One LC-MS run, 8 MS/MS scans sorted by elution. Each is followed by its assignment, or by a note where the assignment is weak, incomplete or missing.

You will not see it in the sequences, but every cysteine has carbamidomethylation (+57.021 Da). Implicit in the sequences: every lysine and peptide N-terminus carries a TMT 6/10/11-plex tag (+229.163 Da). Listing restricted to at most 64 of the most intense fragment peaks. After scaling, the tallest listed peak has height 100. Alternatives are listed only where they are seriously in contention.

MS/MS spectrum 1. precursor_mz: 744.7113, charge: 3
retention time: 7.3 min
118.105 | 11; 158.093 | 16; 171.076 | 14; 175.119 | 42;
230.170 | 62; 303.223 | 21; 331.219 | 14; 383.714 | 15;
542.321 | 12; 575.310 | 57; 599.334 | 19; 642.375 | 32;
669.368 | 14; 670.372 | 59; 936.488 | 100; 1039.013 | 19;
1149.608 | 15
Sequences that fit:
#1 TGPGGAP[Oxidation]GQDGRP[Oxidation]GPP[Oxidation]GPVGAR, 35%
Measured neutral mass: 2231.112 Da
Ions assigned: y(1)-NH3+ at 158.09 | internal P[Oxidation]G at 171.08 | y(1)+ at 175.12 | intact tag at 230.17 | a(1)+ at 303.22 | b(1)+ at 331.22 | y(8)++ at 383.71 | y(12)++ at 575.31 | b(5)+ at 599.33 | a(6)+ at 642.38 | y(7)+ at 669.37 | b(6)+ at 670.37 | y(10)+ at 936.49 | y(12)+ at 1149.61

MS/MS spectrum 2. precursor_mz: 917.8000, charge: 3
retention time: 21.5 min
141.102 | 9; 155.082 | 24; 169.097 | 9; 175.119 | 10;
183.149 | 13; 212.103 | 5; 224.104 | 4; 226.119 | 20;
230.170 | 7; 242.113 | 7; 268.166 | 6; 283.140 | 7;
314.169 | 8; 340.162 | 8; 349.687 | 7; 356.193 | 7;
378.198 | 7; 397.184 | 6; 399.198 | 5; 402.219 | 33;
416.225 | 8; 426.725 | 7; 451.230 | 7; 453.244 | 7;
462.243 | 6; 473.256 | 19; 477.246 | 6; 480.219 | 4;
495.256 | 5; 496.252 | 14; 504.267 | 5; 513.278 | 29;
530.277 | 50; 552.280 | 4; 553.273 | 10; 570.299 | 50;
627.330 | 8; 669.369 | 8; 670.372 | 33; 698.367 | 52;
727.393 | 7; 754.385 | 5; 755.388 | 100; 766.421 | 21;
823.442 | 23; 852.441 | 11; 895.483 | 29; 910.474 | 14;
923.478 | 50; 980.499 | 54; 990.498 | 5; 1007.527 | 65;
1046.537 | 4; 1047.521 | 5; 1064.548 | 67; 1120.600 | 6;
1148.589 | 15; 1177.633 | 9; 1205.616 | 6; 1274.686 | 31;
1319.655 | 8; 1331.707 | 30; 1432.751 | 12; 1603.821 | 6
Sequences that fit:
#1 GDAGPAGPAGPAGNTGPLGPSGPVGPP[Oxidation]GAR, 70%
Measured neutral mass: 2750.378 Da
Ions assigned: internal PA-CO at 141.10 | internal GP at 155.08 | internal PA at 169.10 | y(1)+ at 175.12 | internal GPS-H2O at 224.10 | internal AGP at 226.12 | intact tag at 230.17 | internal GPS at 242.11 | internal GPL at 268.17 | internal GPAG at 283.14 | internal PAGN at 340.16 | y(4)-NH3+ at 399.20 | b(2)+ at 402.22 | y(4)+ at 416.23 | internal PAGPAG at 451.23 | b(3)+ at 473.26 | internal PSGPVG at 495.26 | y(5)-NH3+ at 496.25 | y(11)++ at 504.27 | y(5)+ at 513.28 | b(4)+ at 530.28 | y(6)-NH3+ at 553.27 | y(6)+ at 570.30 | b(5)+ at 627.33 | y(7)+ at 669.37 | a(6)+ at 670.37 | b(6)+ at 698.37 | a(7)+ at 727.39 | b(7)+ at 755.39 | y(8)+ at 766.42 | y(9)+ at 823.44 | b(8)+ at 852.44 | a(9)+ at 895.48 | y(10)+ at 910.47 | b(9)+ at 923.48 | b(10)+ at 980.50 | y(11)-NH3+ at 990.50 | y(11)+ at 1007.53 | y(12)-H2O+ at 1046.54 | y(12)-NH3+ at 1047.52 | y(12)+ at 1064.55 | a(12)+ at 1120.60 | b(12)+ at 1148.59 | y(13)+ at 1177.63 | b(13)+ at 1205.62 | y(14)+ at 1274.69 | b(14)+ at 1319.66 | y(15)+ at 1331.71 | y(16)+ at 1432.75 | y(18)+ at 1603.82

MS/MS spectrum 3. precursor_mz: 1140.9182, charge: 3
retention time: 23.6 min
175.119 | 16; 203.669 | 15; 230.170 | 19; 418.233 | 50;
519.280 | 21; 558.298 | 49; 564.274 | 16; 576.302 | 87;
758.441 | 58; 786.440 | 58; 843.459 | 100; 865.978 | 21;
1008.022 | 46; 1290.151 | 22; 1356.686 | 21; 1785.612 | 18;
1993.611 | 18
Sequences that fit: unassigned
Measured neutral mass: 3419.733 Da

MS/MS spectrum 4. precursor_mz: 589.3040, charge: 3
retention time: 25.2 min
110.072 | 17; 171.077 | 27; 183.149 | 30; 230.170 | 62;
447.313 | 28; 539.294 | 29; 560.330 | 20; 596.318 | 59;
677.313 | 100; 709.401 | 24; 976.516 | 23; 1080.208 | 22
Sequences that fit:
#1 DGMSGLP[Oxidation]GPIGPP[Oxidation]GPR, 35%
Measured neutral mass: 1764.890 Da
Ions assigned: internal P[Oxidation]G at 171.08 | intact tag at 230.17 | y(5)+ at 539.29 | y(6)+ at 596.32 | b(5)+ at 677.31 | y(7)+ at 709.40 | y(10)+ at 976.52

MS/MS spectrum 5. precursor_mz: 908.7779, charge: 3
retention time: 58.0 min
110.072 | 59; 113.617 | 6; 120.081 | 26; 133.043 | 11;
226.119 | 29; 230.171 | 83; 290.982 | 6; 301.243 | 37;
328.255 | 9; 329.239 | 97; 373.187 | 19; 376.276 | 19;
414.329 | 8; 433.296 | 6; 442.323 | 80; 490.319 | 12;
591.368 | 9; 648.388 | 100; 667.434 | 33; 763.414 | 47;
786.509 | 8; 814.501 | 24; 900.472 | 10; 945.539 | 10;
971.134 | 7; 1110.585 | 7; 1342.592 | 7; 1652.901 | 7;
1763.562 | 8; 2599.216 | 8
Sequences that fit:
#1 VIPQFMCQGGDFTNHN[Deamidated]GTGGK, 90%
Precursor error: -3.0 ppm; Measured neutral mass: 2723.312 Da; Order not shown by the fragments: P3-Q4, C7-N14
Ions assigned: imm. H at 110.07 | imm. F at 120.08 | imm. C(cam) at 133.04 | internal PQ at 226.12 | intact tag at 230.17 | a(1)+ at 301.24 | b(1)+ at 329.24 | internal PQF at 373.19 | y(1)+ at 376.28 | a(2)+ at 414.33 | y(2)+ at 433.30 | b(2)+ at 442.32 | y(3)+ at 490.32 | y(4)+ at 591.37 | y(5)+ at 648.39 | b(4)+ at 667.43 | y(6)+ at 763.41 | a(5)+ at 786.51 | b(5)+ at 814.50 | y(7)+ at 900.47 | b(6)+ at 945.54

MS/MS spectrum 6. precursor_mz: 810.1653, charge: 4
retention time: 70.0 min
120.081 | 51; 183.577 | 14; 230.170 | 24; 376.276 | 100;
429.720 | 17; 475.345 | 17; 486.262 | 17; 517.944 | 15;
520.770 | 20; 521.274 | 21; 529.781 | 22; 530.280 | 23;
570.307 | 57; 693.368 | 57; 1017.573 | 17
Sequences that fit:
#1 AYHEQLSVVEITNACFEPANQMVK as its M+1 isotope, 75%
#2 AYHEQLSVVEITNACFEPAN[Deamidated]QMVK, 10%
Measured neutral mass: 3236.632 Da (M+1 peak)
Ions assigned, assuming the first: imm. F at 120.08 | intact tag at 230.17 | y(1)+ at 376.28 | b(5)++ at 429.72 | y(2)+ at 475.35 | b(6)++ at 486.26 | b(7)-H2O++ at 520.77 | b(7)-H2O++ isotope at 521.27 | b(7)++ at 529.78 | b(7)++ isotope at 530.28 | b(8)-H2O++ at 570.31 | b(10)++ at 693.37

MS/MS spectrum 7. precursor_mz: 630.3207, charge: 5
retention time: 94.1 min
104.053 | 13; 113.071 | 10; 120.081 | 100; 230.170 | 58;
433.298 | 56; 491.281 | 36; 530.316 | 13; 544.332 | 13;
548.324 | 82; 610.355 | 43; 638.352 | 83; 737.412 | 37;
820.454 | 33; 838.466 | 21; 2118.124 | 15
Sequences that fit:
#1 GFGFVTFENPDDAKDALEGMN[Deamidated]GK, 90%
Precursor error: -5.3 ppm; Measured neutral mass: 3146.567 Da; Order not shown by the fragments: G1-G3, F7-M20, G22-K23
Ions assigned: imm. M at 104.05 | imm. F at 120.08 | intact tag at 230.17 | y(2)+ at 433.30 | b(3)+ at 491.28 | y(3)-H2O+ at 530.32 | internal DAK at 544.33 | y(3)+ at 548.32 | a(4)+ at 610.36 | b(4)+ at 638.35 | b(5)+ at 737.41 | b(6)-H2O+ at 820.45 | b(6)+ at 838.47

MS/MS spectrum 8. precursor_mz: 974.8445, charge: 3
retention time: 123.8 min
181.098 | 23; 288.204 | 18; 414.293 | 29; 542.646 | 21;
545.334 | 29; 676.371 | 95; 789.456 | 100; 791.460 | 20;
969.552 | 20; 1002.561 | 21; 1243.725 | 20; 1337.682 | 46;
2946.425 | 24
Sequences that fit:
#1 ALMMLPTIIADNAGYDSAELVSQLR as its M+1 isotope, 90%
Measured neutral mass: 2921.512 Da (M+1 peak); Order not shown by the fragments: A1-L2, P6-A13, G14-D16, S17-Q23, L24-R25
Ions assigned: y(2)+ at 288.20 | b(2)+ at 414.29 | b(3)+ at 545.33 | b(4)+ at 676.37 | b(5)+ at 789.46 | b(7)-H2O+ at 969.55 | y(9)+ at 1002.56 | y(12)+ at 1337.68

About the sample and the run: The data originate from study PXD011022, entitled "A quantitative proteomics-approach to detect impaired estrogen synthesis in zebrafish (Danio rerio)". Derived from Danio rerio. Sample conditions: material: testis; time: 21 days exposure. The digest was prepared with trypsin. Spectra from Q Exactive.